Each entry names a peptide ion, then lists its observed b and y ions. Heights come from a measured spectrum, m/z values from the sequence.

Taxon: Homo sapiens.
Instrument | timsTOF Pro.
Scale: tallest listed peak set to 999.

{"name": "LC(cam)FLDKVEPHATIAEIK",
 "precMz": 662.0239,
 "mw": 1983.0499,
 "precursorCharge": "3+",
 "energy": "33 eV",
 "peak_mz": [389.2395, 421.1904, 490.2822, 534.2745, 655.8317, 674.4083, 706.3556, 725.8986, 745.4454, 762.8976, 777.3964, 782.4407, 798.4161, 855.9749, 862.9374, 882.5043, 919.4795, 979.5571, 1005.5074, 1108.5997],
 "rel_int": [919, 284, 556, 125, 715, 340, 375, 613, 431, 216, 340, 386, 806, 488, 397, 250, 102, 999, 114, 114],
 "assignment": ["y3", "b3", "y9++", "b4", "b11++", "y6", "b12++", "y13++", "y7", "b13++", "b6", "y14++", "b14++", "y15++", "b15++", "y8", "b16++", "y9", "b8", "y10"]}

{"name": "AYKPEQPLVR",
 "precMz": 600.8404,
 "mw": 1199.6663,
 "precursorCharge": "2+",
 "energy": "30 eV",
 "peak_mz": [363.2027, 484.3242, 612.3828, 838.4781, 966.5731],
 "rel_int": [679, 474, 115, 999, 487],
 "assignment": ["b3", "y4", "y5", "y7", "y8"]}

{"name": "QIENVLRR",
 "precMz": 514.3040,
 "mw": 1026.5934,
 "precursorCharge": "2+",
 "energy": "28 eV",
 "peak_mz": [242.1499, 331.2201, 371.1925, 444.3041, 485.2354, 543.3726, 657.4155, 697.3879, 786.4581, 853.4890, 899.5421],
 "rel_int": [999, 716, 366, 350, 699, 733, 583, 949, 949, 749, 300],
 "assignment": ["b2", "y2", "b3", "y3", "b4", "y4", "y5", "b6", "y6", "b7", "y7"]}

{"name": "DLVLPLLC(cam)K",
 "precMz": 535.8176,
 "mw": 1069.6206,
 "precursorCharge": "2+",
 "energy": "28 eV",
 "peak_mz": [229.1183, 307.1435, 328.1867, 420.2275, 630.3643, 743.4484, 842.5168],
 "rel_int": [300, 699, 599, 685, 928, 999, 828],
 "assignment": ["b2", "y2", "b3", "y3", "y5", "y6", "y7"]}